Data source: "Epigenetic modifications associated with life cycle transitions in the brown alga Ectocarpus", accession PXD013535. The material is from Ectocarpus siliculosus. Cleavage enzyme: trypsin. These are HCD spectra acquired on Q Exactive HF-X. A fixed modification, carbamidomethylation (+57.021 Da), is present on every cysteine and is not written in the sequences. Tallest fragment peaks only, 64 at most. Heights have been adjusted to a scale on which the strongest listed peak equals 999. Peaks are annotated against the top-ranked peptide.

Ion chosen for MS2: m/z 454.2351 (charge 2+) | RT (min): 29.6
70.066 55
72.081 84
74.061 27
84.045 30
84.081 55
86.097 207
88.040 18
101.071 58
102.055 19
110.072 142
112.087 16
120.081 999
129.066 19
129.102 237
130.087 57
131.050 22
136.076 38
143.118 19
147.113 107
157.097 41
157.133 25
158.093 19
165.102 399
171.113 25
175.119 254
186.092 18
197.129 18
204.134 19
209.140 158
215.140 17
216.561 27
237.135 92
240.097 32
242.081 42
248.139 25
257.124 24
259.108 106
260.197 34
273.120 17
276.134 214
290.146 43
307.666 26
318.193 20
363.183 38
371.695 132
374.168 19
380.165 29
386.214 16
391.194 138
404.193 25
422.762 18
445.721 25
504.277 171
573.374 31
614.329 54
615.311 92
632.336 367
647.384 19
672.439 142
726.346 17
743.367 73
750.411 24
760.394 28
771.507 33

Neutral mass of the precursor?
Taking the proton mass 1.00728 off the m/z and then multiplying by 2 gives 906.456 Da.

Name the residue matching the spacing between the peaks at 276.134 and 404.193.
A gap of 128.059 fits glutamine (Q), residue mass 128.059.

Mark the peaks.
74.061: immonium T
84.045: immonium Q-17
86.097: immonium L/I
88.040: immonium D
101.071: immonium Q
112.087: immonium R-17
120.081: immonium F
158.093: y1-17
175.119: y1
197.129: int. LT-18
215.140: int. LT
248.139: a2
257.124: int. QQ
259.108: b2-17
273.120: y2-17
276.134: b2
290.146: y2
307.666: y5-18^2+
371.695: y6-18^2+
374.168: y3-17
391.194: y3
404.193: b3
445.721: precursor-17^2+
504.277: y4
614.329: y5-18
615.311: y5-17
632.336: y5
743.367: y6-17
760.394: y6

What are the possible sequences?
FQQLTDR
Match probability: 99%

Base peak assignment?
m/z 120.081 is immonium F: the immonium ion of phenylalanine.